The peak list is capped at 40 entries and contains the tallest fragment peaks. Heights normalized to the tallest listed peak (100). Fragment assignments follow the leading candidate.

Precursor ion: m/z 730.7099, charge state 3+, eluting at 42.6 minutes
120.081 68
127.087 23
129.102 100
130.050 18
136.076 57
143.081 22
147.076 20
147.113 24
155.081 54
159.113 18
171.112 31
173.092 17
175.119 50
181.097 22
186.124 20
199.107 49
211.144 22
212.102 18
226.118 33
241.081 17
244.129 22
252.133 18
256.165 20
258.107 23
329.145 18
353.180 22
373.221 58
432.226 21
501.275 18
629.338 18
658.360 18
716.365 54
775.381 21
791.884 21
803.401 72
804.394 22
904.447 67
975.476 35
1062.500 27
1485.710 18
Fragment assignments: 175.119 y1, 373.221 y3, 501.275 y4, 629.338 y5, 716.365 y6, 803.401 y7, 904.447 y8, 975.476 y9, 1062.500 y10, 1485.710 y15, 791.884 y16(2+), 143.081 b2, 256.165 b3, 226.118 GPA internal, 252.133 PGP internal, 353.180 PTPG internal
Match: AALPTPGPPTGPASATSSQQPTR
Match confidence: 99%
Other candidates: -
PTMs: none
Theoretical neutral mass: 2189.1077 Da
Mass error: +0.1 ppm
Cleavages seen: 13 of 22
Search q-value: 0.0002
Measured neutral mass: 2189.108 Da
Order not shown by the fragments: P4-G7, P9-A13, P21-T22

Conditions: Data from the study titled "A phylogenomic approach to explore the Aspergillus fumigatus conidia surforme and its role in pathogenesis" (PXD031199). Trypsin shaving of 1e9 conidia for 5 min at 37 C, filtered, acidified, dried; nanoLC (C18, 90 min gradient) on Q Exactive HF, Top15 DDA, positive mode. Sample conditions: material: conidial surface peptides (trypsin shaving); medium: potato dextrose agar. Digestion protease: trypsin. Acquisition was done on Q Exactive HF.